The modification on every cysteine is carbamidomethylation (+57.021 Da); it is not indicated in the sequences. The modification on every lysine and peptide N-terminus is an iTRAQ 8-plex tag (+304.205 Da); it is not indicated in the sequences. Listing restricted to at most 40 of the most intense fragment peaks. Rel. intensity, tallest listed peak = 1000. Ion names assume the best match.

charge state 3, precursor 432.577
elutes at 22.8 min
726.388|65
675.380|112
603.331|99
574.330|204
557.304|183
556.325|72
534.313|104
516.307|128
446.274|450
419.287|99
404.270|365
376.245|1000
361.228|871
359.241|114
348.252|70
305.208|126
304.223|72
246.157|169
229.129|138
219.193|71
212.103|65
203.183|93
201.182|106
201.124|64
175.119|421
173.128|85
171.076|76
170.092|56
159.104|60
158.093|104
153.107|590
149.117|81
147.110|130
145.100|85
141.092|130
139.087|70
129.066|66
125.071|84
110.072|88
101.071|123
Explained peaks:
101.071,Imm-Q
158.093,y1-NH3
173.128,internal SL-CO
175.119,y1
201.124,internal SL
229.129,y2-NH3
246.157,y2
348.252,a1
359.241,y3
446.274,y4
516.307,b3-H2O
556.325,y5-H2O
557.304,y5-NH3
574.330,y5
675.380,y6
Top hit: AASSTQSLAR
ID confidence: 0.99
Chemical formula: C46[13C]7H94N17[15N]O19 | Share of listed intensity explained: 34% | Bond coverage: 6 of 9 | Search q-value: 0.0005 | Order not fixed by the main ion series: A1-S4

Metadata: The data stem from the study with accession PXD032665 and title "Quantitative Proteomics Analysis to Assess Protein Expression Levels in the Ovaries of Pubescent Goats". organism=Capra hircus. Experimental condition: strain: Anhui white goat; material: ovary; itraq mix: prepubertal and pubertal ovaries. The sample was digested using trypsin. Measurements were performed with Q Exactive HF as the instrument.